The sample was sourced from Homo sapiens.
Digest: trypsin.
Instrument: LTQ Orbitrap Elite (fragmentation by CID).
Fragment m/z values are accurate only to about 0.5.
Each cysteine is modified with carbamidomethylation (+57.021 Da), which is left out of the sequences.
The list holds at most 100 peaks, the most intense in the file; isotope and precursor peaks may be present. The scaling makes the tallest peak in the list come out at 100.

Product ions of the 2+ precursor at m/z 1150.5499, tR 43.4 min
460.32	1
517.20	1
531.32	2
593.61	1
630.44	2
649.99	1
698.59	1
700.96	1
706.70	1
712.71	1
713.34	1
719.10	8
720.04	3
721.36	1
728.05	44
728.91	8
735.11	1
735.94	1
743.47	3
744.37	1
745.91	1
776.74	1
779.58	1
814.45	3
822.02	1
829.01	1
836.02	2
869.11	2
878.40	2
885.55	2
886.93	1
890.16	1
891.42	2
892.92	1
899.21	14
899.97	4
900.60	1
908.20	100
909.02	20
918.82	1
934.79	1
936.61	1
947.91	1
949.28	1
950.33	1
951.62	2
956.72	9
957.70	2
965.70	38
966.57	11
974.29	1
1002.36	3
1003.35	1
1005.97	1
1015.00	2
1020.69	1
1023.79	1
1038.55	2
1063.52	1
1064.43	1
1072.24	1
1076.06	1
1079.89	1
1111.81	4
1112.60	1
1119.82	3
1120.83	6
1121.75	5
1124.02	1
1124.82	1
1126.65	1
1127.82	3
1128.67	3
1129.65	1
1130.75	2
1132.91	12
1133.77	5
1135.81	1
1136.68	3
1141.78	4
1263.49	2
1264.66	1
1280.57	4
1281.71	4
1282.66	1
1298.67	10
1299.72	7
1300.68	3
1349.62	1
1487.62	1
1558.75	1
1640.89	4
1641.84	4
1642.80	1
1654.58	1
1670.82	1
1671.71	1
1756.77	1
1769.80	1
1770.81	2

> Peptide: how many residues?
The peptide is 21 residues long.

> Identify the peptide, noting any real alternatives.
(+27.99)-NIDDGTSDRPYSHALVAGIDR (85%) / another sequence or form (15%)

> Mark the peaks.
743.47 y7, 814.45 y8 +A, 951.62 y9 +H, 1038.55 y10 +S, 1298.67 y12 +PY, 728.05 y13++ +R, 908.20 y17++, 965.70 y18++ +D, 1002.36 b9, 836.02 b15++, 1280.57 y12-H2O, 1281.71 y12-NH3, 719.10 y13-H2O++, 899.21 y17-H2O++, 956.72 y18-H2O++, 1141.78 parent-H2O++, 744.37 y7 isotope, 1003.35 b9 isotope, 1282.66 y12-NH3 isotope, 1299.72 y12 isotope

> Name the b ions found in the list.
b9 and b15.

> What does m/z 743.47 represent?
Assignment for m/z 743.47: y7, i.e. the last 7 residues (LVAGIDR), charge 1+.

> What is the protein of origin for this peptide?
Large ribosomal subunit protein eL27 (RPL27, P61353), residues 28 to 48.

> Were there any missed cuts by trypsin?
No site was missed.